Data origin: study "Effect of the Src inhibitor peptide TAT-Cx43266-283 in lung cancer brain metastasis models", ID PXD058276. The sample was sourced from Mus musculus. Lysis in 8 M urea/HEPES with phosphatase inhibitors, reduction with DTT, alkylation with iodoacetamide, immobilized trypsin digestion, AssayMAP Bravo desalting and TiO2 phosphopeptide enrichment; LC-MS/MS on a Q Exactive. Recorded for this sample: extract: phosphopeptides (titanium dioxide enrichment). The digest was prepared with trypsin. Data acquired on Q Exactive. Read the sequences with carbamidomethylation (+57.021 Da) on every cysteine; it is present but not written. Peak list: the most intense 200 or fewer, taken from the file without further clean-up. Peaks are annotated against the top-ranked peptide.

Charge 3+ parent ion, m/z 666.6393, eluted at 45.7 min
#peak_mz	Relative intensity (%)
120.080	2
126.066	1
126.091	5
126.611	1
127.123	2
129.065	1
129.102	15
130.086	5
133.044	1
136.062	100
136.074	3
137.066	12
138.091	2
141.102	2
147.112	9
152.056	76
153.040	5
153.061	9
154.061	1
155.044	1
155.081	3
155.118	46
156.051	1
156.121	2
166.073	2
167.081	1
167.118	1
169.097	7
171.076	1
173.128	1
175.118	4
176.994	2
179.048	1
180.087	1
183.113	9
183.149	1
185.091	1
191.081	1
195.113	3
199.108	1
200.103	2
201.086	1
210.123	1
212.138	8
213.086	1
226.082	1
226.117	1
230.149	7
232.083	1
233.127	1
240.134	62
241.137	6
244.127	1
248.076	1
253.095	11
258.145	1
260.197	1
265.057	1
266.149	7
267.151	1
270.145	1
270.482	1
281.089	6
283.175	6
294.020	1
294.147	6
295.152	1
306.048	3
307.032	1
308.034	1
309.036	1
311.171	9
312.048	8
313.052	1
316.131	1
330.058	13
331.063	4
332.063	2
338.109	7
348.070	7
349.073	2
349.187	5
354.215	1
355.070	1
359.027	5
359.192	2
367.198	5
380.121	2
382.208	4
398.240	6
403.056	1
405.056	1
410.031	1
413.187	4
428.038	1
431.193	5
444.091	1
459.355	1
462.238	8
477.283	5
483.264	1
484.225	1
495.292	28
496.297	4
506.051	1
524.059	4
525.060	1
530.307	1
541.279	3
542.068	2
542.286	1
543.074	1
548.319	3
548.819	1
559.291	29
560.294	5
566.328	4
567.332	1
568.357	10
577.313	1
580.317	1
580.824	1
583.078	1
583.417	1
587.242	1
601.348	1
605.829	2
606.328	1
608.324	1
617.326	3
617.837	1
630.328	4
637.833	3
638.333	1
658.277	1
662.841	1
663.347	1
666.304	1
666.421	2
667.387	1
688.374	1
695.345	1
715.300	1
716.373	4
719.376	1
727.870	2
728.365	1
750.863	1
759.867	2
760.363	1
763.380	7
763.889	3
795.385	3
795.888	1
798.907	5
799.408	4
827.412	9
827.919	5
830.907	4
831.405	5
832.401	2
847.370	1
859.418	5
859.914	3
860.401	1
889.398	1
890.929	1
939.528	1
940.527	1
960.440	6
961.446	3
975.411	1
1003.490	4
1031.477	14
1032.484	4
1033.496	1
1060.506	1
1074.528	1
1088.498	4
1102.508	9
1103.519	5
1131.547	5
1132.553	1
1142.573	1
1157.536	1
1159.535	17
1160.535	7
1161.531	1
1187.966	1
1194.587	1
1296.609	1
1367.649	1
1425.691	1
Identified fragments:
ion	m/z
y(1)	147.112
y(2)	294.147
y(4)	462.238
y(5)	559.291
y(6)	630.328
y(10)²⁺	580.317
y(11)²⁺	637.833
y(12)²⁺	695.345
y(13)²⁺	759.867
y(14)²⁺	795.385
y(15)²⁺	830.907
y(16)²⁺	859.418
b(2)	281.089
b(3)	338.109
y(1)-H2O	129.102
y(1)-NH3	130.086
y(2)-CH4SO	230.149
y(4)-CH4SO	398.240
y(5)-CH4SO	495.292
y(6)-CH4SO	566.328
y(9)-CH4SO	939.528
y(10)-CH4SO²⁺	548.319
y(11)-CH4SO²⁺	605.829
y(12)-CH4SO²⁺	663.347
y(13)-CH4SO²⁺	727.870
y(13)-H2O²⁺	750.863
y(14)-CH4SO²⁺	763.380
y(15)-CH4SO²⁺	798.907
y(16)-CH4SO²⁺	827.412
b(2)-H3PO4	183.113
b(3)-H3PO4	240.134
b(4)-H3PO4	311.171
b(5)-H3PO4	382.208
a(2)	253.095
int. GAA	200.103
int. APP	266.149
int. PAM(+15.99)	316.131
int. PPAM(+15.99)	413.187
int. RPYL	530.307
Imm-Y	136.074
b(3)-H3PO4 M+1	241.137
int. APP M+1	267.151
y(2) M+1	295.152
y(5)-CH4SO M+1	496.297
y(10)-CH4SO²⁺ M+1	548.819
y(5) M+1	560.294
y(6)-CH4SO M+1	567.332
y(10)²⁺ M+1	580.824
y(11)-CH4SO²⁺ M+1	606.328
y(11)²⁺ M+1	638.333
y(13)²⁺ M+1	760.363
y(14)-CH4SO²⁺ M+1	763.889
y(14)²⁺ M+1	795.888
y(15)-CH4SO²⁺ M+1	799.408
y(16)-CH4SO²⁺ M+1	827.919
y(15)²⁺ M+1	831.405
y(16)²⁺ M+1	859.914
y(9)-CH4SO M+1	940.527
Likeliest peptide: S(+79.97)IGAAEDDRPYLAPPAM(+15.99)K - 0.99
PTMs: phosphorylation on S1 and oxidation on M17; Calculated mass: 1996.8965 Da; Precursor mass error: -0.2 ppm; Cleavages seen: 12 of 17; Observed mass: 1996.896 Da; Stretches of unproven order: S1-I2, R9-L12, P15-A16